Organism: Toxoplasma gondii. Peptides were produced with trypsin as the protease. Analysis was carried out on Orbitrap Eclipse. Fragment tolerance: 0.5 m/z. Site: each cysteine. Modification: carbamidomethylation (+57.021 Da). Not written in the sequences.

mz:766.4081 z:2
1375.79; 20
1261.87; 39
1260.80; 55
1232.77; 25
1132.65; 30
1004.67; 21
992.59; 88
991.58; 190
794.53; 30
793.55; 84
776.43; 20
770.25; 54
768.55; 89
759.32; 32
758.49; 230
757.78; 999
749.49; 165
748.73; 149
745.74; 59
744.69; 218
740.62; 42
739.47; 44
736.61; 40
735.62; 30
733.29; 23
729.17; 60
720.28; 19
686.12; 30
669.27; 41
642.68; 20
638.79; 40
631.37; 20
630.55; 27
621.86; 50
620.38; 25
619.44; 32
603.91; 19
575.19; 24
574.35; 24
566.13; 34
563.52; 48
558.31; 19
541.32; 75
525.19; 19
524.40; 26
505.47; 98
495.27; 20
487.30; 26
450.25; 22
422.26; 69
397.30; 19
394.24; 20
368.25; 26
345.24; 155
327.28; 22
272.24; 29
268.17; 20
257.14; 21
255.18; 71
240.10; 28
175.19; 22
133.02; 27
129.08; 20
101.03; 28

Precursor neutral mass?
The expression (m/z − 1.00728) × 2 evaluates to 1530.802 Da.

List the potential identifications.
1) QQQRPTPPAQQPR (confident)

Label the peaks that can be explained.
175.19 y1
240.10 b2-NH3
255.18 y2-NH3
257.14 b2
272.24 y2
368.25 b3-NH3
524.40 b4-NH3
541.32 b4
574.35 y10 2+
739.47 b6
757.78 precursor-H2O 2+
793.55 y7
794.53 y7 isotope
991.58 y9
992.59 y9 isotope
1004.67 b9
1132.65 b10
1232.77 a11
1260.80 b11
1261.87 b11 isotope

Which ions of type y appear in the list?
y1, y2, y7, y9 and y10.

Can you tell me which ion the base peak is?
mz=757.78; ion=precursor-H2O 2+; description=the whole peptide after loss of water